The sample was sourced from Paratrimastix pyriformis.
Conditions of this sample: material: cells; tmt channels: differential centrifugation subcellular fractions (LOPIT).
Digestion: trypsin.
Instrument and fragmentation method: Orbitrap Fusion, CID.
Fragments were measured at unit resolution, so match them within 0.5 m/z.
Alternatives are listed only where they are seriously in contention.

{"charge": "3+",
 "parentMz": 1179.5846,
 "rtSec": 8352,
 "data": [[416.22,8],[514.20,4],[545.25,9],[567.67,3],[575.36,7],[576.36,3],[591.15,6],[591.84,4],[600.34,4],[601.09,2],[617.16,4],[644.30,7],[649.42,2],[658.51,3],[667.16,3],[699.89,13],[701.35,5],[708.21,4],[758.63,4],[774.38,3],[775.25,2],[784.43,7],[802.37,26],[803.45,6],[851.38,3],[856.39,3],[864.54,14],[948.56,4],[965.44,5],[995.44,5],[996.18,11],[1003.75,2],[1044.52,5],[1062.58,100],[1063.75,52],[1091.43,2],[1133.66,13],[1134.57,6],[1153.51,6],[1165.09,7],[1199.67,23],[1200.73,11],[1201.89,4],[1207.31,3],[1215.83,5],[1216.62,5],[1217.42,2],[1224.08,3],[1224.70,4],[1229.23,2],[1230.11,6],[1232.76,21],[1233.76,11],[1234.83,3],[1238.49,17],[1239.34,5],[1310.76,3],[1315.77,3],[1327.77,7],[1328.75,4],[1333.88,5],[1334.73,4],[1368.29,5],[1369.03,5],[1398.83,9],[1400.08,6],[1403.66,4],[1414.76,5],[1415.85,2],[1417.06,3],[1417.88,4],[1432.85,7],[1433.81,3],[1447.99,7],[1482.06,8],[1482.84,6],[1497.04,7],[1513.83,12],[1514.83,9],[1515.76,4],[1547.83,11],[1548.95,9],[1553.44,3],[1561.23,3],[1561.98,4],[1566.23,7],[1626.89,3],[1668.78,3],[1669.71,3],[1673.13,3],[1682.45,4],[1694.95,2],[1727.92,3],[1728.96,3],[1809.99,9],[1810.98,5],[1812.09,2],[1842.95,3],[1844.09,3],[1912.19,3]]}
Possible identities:
  (+229.16)-ADEVGTPYAVTVDFDTIDAQHPNFESVTLR | high, 99%
Modifications: a TMT 6/10/11-plex tag on the N-terminus
Chemical formula: C154[13C]4H239N38[15N]O53
Calculated monoisotopic mass: 3535.7310 Da
Explained intensity: 62%
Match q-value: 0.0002
Order taken from the database: A1-D2, P7-A9, H21-N23, F24-E25, S26-R30
Annotation:
1062.58  y9 or b8
802.37  b6
1199.67  y10
1232.76  b10
1238.49  y22^2 or b21^2
864.54  y15^2
1133.66  b9
699.89  y12^2
1513.83  y13
1233.76  b10 13C
1547.83  b13
1200.73  y10 13C
545.25  b3
1398.83  y12
1548.95  b13 13C
1809.99  b15
1514.83  y13 13C
416.22  b2
1482.06  b25^2
644.30  b4
784.43  b6-H2O
1327.77  y11
1432.85  b12
575.36  y5
1134.57  b9 13C
803.45  b6 13C
1810.98  b15 13C
1368.29  y24^2
1414.76  b12-H2O
1333.88  b11
701.35  b5
948.56  y8-NH3
1328.75  y11 13C
1334.73  b11 13C
851.38  y7
1315.77  b11-H2O
1727.92  y15
1626.89  y14
1728.96  y15 13C
576.36  y5 13C
1433.81  b12 13C
1844.09  y16 13C
1842.95  y16
1415.85  b12-H2O 13C
1694.95  b14